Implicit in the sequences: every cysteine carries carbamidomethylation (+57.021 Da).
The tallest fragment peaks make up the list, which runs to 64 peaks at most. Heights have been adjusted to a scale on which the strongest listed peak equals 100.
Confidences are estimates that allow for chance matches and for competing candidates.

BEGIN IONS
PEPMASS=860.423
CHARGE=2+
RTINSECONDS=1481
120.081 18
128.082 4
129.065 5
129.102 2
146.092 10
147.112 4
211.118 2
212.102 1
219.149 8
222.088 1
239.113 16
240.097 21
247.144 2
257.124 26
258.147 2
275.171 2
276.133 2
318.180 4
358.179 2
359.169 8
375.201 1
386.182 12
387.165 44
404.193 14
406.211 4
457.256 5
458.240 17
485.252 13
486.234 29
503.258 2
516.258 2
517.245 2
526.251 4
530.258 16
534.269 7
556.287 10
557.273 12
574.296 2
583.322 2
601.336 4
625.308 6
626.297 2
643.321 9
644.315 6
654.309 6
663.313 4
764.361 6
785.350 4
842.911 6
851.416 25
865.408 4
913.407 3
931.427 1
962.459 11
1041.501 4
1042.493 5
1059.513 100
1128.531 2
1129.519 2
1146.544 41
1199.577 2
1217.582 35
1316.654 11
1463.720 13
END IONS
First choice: QQFVASPPTTEQMQK (99%)
PTMs: none
Molecular formula: C74H118N20O25S
Share of listed intensity explained: 86%
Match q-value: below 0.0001
Protein match: Eukaryotic translation initiation factor 3 subunit M (NEZAVI_LOCUS5702, A0A9P0H456)
Residues: 151-165
Protein's organism: Nezara viridula
Residues whose order the peaks leave open: none
Identified fragments: 120.081 imm(F) | 129.102 y1-H2O | 147.112 y1 | 219.149 internal FV-CO | 239.113 b2-H2O | 240.097 b2-NH3 | 247.144 internal FV | 257.124 b2 | 258.147 y2-NH3 | 275.171 y2 | 276.133 internal QF | 318.180 internal FVA | 375.201 internal QFV | 386.182 b3-H2O | 387.165 b3-NH3 | 404.193 b3 | 406.211 y3 | 485.252 b4-H2O | 486.234 b4-NH3 | 503.258 b4 | 516.258 y4-H2O | 517.245 y4-NH3 | 526.251 internal PPTTE | 530.258 y9²⁺ | 534.269 y4 | 556.287 b5-H2O | 557.273 b5-NH3 | 574.296 b5 | 643.321 b6-H2O | 654.309 internal PPTTEQ | 663.313 y5 | 764.361 y6 | 851.416 precursor-H2O²⁺ | 865.408 y7 | 962.459 y8 | 1041.501 y9-H2O | 1042.493 y9-NH3 | 1059.513 y9 | 1128.531 y10-H2O | 1129.519 y10-NH3 | 1146.544 y10 | 1199.577 y11-H2O | 1217.582 y11 | 1316.654 y12 | 1463.720 y13

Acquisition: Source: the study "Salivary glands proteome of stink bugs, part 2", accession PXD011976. The sample under study is from Nezara viridula. Conditions of this sample: material: salivary glands; sex and stage: mature female; extract: soluble protein extract, trypsin digest. Proteins were subjected to digestion with trypsin. Instrument of acquisition: Q Exactive Plus.